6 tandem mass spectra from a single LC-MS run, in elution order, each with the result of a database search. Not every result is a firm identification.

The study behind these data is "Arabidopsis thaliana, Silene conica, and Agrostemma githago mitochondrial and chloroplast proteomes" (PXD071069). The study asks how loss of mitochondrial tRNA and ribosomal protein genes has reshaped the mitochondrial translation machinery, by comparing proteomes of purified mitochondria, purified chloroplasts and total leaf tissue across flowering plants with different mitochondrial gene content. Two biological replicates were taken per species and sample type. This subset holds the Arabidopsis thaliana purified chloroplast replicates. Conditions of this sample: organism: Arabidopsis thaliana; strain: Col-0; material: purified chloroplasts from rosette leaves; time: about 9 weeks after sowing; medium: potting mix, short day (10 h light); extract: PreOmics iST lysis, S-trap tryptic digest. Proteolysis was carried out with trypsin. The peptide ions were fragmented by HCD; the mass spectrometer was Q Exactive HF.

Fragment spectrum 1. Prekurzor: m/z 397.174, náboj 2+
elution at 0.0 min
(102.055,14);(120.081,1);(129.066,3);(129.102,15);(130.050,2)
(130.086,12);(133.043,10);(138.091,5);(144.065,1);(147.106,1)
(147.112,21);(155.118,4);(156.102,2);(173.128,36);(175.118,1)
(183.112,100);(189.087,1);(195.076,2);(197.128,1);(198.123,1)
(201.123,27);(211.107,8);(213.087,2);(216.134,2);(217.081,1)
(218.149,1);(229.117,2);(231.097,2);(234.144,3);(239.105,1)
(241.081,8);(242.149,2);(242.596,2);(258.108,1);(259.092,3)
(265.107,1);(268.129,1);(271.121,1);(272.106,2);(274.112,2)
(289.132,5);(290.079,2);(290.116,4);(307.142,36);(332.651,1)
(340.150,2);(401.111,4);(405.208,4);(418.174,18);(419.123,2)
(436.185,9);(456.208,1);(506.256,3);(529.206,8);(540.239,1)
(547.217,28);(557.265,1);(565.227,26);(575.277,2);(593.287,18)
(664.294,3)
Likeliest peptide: unidentified

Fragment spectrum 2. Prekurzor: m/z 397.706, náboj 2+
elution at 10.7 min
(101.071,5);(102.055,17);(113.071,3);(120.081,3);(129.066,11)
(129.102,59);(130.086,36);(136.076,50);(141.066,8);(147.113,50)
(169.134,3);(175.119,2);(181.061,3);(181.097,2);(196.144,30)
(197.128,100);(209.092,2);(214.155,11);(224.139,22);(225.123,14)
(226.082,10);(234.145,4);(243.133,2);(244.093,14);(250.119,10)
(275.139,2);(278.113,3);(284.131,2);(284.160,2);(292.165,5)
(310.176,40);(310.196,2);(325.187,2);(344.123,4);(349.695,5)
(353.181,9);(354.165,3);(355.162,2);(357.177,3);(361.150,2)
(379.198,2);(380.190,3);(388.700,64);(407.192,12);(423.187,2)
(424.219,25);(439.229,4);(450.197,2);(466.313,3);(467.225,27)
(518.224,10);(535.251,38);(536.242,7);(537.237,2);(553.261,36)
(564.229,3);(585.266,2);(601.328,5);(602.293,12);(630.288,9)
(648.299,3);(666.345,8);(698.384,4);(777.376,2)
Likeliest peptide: QIM(ox)ATSK
Confidence: 60%
Other contenders: nothing close
Fragment annotation:
ion	m/z
precursor-H2O++	388.700
y1-H2O	129.102
y1	147.113
y5-H2O	535.251
y1-NH3	130.086
y5	553.261
b2-H2O	224.139
b2-NH3	225.123
a2	214.155
b6-H2O	630.288
y6	666.345
y5-NH3	536.242
a1	101.071
y2	234.145
b6	648.299
b3-CH4SO	325.187

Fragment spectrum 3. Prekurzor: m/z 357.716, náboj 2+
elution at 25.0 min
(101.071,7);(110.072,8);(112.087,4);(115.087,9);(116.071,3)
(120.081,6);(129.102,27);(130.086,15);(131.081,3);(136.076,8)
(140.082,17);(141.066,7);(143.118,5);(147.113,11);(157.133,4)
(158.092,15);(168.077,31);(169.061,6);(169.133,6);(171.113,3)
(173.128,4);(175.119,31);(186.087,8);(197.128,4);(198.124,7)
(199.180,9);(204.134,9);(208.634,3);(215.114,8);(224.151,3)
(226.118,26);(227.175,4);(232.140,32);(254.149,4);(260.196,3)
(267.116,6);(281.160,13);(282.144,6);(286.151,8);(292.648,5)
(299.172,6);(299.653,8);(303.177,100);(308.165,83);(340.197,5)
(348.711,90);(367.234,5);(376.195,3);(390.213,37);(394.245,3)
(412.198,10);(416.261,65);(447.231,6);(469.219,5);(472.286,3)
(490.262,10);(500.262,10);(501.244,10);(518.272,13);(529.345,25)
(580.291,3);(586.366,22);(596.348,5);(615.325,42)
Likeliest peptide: QGLLAGR
Confidence: 98%
Other contenders: nothing close
Modifications: none; Residues whose order the peaks leave open: none
Fragment annotation:
ion	m/z
y3	303.177
precursor-H2O++	348.711
y4	416.261
y2	232.140
b2-H2O	168.077
y1	175.119
y5	529.345
y6	586.366
a2	158.092
b3-H2O	281.160
internal LL-CO	199.180
y3-NH3	286.151
y2-NH3	215.114
b2	186.087
a1	101.071
b3-NH3	282.144
b3	299.172
b2-NH3	169.061
internal GL-CO	143.118
internal LL	227.175
Imm-R-NH3	112.087
internal GL	171.113
y4++	208.634
b4-H2O	394.245

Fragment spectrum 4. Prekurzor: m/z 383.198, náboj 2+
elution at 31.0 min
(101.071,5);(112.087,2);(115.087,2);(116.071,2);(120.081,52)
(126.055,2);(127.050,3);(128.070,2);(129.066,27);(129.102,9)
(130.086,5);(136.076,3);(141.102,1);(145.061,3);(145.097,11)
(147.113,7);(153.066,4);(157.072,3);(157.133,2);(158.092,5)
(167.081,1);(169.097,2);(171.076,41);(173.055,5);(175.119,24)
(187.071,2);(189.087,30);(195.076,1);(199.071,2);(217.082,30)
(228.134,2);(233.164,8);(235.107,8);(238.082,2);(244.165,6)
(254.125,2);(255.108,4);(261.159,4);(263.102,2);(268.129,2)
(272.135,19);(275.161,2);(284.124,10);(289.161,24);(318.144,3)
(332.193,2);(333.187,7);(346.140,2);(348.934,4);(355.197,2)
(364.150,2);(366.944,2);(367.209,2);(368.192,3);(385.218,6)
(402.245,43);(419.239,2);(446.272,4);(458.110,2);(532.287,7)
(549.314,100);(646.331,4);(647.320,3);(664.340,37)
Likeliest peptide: TSMGLTR
Confidence: 60%
Other contenders: nothing close
Fragment annotation:
ion	m/z
b2-H2O	171.076
y6	664.340
b2	189.087
y1	175.119
y5++	289.161
y1-NH3	158.092
y6-H2O	646.331
y4	446.272
y6-NH3	647.320
Imm-R-NH3	112.087

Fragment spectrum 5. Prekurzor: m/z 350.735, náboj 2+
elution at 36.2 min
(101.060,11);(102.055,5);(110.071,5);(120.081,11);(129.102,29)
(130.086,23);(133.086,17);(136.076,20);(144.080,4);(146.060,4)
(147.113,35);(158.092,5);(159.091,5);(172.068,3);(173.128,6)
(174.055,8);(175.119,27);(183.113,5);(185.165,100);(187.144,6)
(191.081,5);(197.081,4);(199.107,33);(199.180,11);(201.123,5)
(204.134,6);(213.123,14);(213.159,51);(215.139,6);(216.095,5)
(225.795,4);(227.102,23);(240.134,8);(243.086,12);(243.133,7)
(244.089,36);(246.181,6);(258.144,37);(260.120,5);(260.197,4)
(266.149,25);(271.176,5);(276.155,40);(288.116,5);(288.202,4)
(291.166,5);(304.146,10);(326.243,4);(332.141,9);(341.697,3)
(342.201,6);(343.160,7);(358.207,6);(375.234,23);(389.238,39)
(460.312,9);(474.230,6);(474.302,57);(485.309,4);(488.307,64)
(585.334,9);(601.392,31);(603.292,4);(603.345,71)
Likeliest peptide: unassigned

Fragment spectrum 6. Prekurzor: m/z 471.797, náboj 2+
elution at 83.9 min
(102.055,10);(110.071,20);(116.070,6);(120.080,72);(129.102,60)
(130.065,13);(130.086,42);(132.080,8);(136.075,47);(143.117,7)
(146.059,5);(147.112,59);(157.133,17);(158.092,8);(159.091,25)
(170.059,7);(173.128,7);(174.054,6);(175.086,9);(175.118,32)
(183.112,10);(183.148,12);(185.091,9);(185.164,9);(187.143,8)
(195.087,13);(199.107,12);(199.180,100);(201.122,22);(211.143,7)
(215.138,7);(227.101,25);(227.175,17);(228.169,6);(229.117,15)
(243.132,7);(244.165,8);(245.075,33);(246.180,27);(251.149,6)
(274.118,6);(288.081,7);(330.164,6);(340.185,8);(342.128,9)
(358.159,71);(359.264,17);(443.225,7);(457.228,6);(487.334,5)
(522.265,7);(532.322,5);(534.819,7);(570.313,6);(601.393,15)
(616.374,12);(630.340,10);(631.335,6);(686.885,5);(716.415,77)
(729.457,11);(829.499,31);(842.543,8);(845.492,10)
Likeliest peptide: LLDEIIVK
Confidence: 80%
Other contenders: LLEVLEVK (confidence 10%)
The fragments do not clearly separate these candidates.
Fragment annotation (best match):
ion	m/z
a2	199.180
y6	716.415
internal LDE	358.159
y1-H2O	129.102
y1	147.112
y1-NH3	130.086
y7	829.499
y2	246.180
y3	359.264
b2	227.175
y5	601.393
Imm-E	102.055
y2-H2O	228.169